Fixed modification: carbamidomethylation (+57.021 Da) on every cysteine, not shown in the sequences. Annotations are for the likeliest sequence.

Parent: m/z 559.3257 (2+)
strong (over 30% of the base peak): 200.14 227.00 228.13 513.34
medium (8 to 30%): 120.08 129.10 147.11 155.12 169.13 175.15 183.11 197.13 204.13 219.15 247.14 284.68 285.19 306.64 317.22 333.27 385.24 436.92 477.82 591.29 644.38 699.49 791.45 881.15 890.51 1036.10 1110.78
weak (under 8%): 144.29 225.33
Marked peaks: 200.14 is a2; 228.13 is b2; 513.34 is y5; 890.51 is y8; 791.45 is y7; 317.22 is y3; 204.13 is y2; 197.13 is int. PV; 129.10 is y1-H2O; 147.11 is y1; 247.14 is int. VF; 169.13 is int. PV-CO; 219.15 is int. VF-CO; 644.38 is y6; 120.08 is F immonium
Possible peptides:
#1 NIVFMPVIGK [0.99]
PTMs: none | Theoretical neutral mass: 1116.6365 Da | Precursor error: +0.3 ppm | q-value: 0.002 | Species: Homo sapiens | Precursor neutral mass: 1116.637 Da | Termini: one end was not made by the enzyme | Stretches of unproven order: N1-I2, P6-V7

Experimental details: The sample originates from Homo sapiens. Protease for the digest: trypsin. Which instrument and fragmentation? Orbitrap Exploris 480 and HCD.